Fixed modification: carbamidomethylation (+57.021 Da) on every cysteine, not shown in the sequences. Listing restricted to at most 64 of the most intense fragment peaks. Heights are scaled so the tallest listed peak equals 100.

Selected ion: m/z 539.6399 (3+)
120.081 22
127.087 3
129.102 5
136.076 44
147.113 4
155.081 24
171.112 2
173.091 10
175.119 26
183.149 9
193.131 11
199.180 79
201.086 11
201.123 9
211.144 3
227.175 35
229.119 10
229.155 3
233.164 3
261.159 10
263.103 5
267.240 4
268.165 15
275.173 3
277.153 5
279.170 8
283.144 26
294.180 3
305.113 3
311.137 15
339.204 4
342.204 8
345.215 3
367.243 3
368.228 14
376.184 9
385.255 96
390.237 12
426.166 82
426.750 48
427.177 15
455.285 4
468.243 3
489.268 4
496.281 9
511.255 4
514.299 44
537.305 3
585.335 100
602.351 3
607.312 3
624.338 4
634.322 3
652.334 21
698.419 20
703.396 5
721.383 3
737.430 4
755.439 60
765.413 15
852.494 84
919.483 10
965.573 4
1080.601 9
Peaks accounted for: {"immonium F": 120.081, "internal PG-CO": 127.087, "immonium Y": 136.076, "internal PG": 155.081, "internal GL": 171.112, "internal AE-CO": 173.091, "y1": 175.119, "internal LP-CO": 183.149, "y3²⁺": 193.131, "a2": 199.180, "internal AE": 201.086, "internal DL-CO": 201.123, "internal LP": 211.144, "b2": 227.175, "internal DL": 229.119, "internal FD": 263.103, "internal LPG": 268.165, "internal IY": 277.153, "internal YF-CO": 283.144, "internal YF": 311.137, "internal PGLA": 339.204, "y3-H2O": 367.243, "y3-NH3": 368.228, "internal FDL": 376.184, "y3": 385.255, "b3": 390.237, "internal YFD": 426.166, "y8²⁺": 426.750, "internal PGLAE": 468.243, "y4-H2O": 496.281, "y4": 514.299, "b4": 537.305, "y5": 585.335, "a5": 624.338, "b5-H2O": 634.322, "b5": 652.334, "y6": 698.419, "y7-H2O": 737.430, "y7": 755.439, "b6": 765.413, "y8": 852.494, "b8": 919.483, "y9": 965.573, "y10": 1080.601}
Peptide: LIYFDLPGLAEPIR - 99%
Modified residues: none; Precursor mass error: +0.3 ppm; Share of listed intensity explained: 92%; Protein: glutathione transferase (PSYICH_LOCUS2825, A0A9P0CIJ5); Residues: 6-19; Observed mass: 1615.898 Da; Residues whose order the peaks leave open: P12-I13

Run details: Organism(s): Psylliodes chrysocephalus. Sample details: material: whole body, adult females (pool of 4). The proteins had been digested by trypsin. Instrument used: Q Exactive. Fragmentation used: HCD.